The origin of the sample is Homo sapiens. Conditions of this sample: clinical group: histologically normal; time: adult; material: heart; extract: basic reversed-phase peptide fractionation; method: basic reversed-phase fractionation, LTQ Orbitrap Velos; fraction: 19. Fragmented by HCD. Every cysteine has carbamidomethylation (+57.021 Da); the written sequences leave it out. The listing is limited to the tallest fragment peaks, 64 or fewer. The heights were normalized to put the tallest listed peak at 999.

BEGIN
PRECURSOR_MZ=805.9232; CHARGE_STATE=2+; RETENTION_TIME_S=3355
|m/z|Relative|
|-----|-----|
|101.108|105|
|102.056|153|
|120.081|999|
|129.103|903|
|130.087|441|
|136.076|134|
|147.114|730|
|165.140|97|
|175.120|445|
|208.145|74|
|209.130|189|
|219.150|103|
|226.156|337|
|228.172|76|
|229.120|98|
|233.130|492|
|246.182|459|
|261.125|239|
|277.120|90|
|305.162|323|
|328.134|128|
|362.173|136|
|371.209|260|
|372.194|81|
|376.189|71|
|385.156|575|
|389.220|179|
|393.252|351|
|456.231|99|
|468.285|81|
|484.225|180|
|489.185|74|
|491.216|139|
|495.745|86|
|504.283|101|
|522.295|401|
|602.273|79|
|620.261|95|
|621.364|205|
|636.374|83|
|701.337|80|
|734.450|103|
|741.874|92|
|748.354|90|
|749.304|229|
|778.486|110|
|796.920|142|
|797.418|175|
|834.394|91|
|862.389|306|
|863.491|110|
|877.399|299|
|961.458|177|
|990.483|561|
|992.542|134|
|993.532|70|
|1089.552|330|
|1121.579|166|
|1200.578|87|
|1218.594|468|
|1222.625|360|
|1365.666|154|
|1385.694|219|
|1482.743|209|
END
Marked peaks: 147.114 -> y1 +K; 246.182 -> y2 +V; 393.252 -> y3 +F; 522.295 -> y4 +E; 621.364 -> y5 +V; 734.450 -> y6 +L; 863.491 -> y7 +E; 992.542 -> y8 +E; 1121.579 -> y9 +E; 1222.625 -> y10 +T; 1385.694 -> y11 +Y; 1482.743 -> y12 +P; 741.874 -> y12++; 226.156 -> b2 +KP; 389.220 -> b3 +Y; 748.354 -> b6 +TEE; 877.399 -> b7 +E; 990.483 -> b8 +L; 495.745 -> b8++; 1089.552 -> b9 +V; 1218.594 -> b10 +E; 1365.666 -> b11 +F; 129.103 -> y1-H2O; 130.087 -> y1-NH3; 228.172 -> y2-H2O; 504.283 -> y4-H2O; 208.145 -> b2-H2O; 209.130 -> b2-NH3; 371.209 -> b3-H2O; 372.194 -> b3-NH3; 1200.578 -> b10-H2O; 101.108 -> a1; 796.920 -> precursor-H2O++; 229.120 -> internal-VE; 233.130 -> internal-PY-CO; 261.125 -> internal-PY; 277.120 -> internal-EF; 362.173 -> internal-PYT; 376.189 -> internal-VEF; 489.185 -> internal-TEEE; 491.216 -> internal-PYTE; 620.261 -> internal-PYTEE; 749.304 -> internal-PYTEEE; 102.056 -> immonium E; 120.081 -> immonium F; 136.076 -> immonium Y; 797.418 -> precursor-H2O++ isotope
First choice: KPYTEEELVEFVK, 99%
Formula: C75H115N15O24
Precursor error: +4.9 ppm
Share of listed intensity explained: 79%
Bonds covered: 12 of 12
From protein: Calsequestrin-2 (CASQ2, O14958)
Protein's organism: Homo sapiens